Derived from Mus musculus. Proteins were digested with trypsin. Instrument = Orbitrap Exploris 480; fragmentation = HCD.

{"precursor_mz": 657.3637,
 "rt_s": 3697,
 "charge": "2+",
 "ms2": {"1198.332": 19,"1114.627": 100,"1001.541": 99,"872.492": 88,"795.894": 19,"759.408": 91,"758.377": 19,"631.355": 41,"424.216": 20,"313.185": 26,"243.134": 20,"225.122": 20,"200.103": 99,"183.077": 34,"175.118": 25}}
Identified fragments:
175.118,y1 +R
631.355,y5
759.408,y6 +Q
872.492,y7 +I
1001.541,y8 +E
1114.627,y9 +L
200.103,b2 +AQ
313.185,b3 +L
183.077,b2-NH3
424.216,b4-H2O
225.122,LE-H2O internal
243.134,LE internal
Rank 1: AQLEIQSQQLR
Probability: 0.99
Chemical formula: C55H96N18O19
Monoisotopic mass: 1312.7099 Da
Explained intensity: 92%
Bond coverage: 6 of 10
From protein: Coiled-coil domain-containing protein 88B (Ccdc88b, Q4QRL3)
Residues: 1206-1216
Species: Mus musculus
Observed mass: 1312.713 Da